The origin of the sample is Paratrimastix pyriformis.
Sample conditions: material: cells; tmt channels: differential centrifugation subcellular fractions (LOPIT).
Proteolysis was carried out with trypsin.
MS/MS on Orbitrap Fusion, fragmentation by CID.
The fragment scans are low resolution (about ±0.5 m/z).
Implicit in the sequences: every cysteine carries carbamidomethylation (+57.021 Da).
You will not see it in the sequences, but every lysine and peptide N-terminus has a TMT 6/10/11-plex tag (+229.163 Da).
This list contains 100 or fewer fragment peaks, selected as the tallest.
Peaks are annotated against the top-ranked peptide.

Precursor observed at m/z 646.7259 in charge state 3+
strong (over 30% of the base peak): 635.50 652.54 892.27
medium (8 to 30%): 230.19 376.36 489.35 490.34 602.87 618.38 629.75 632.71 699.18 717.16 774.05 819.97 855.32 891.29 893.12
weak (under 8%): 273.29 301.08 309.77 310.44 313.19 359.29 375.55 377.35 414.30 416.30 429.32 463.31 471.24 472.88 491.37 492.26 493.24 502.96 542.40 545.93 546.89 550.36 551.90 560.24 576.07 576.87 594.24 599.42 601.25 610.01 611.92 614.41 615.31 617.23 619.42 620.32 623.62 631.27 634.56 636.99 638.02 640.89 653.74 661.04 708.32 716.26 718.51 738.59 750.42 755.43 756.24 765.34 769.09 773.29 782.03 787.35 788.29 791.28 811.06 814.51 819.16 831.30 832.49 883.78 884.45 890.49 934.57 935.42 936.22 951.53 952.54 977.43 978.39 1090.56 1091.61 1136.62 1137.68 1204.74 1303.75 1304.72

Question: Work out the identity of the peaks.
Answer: 301.08 = b1, 376.36 = y1, 377.35 = y1 isotope, 429.32 = b2, 463.31 = y2, 502.96 = y5 2+, 542.40 = b3, 550.36 = y3, 602.87 = y7-H2O 2+, 611.92 = y7 2+, 640.89 = prec-H2O 3+, 699.18 = y9 2+, 716.26 = b5, 755.43 = y10 2+, 787.35 = b6, 788.29 = b6 isotope, 819.97 = y11 2+, 934.57 = b7

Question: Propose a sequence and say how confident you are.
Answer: AQLSSAFKPSSK
Estimated probability: 99%

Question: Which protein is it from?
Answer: Apoptosis antagonizing transcription factor (PAPYR_9631, A0ABQ8U7U8), residues 262 to 273.

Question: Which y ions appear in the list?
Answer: y1, y2, y3, y5, y7, y9, y10 and y11.

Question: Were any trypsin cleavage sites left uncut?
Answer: No missed sites.

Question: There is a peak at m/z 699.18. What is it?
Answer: m/z 699.18: y9 2+, the last 9 residues (SSAFKPSSK), charge 2+.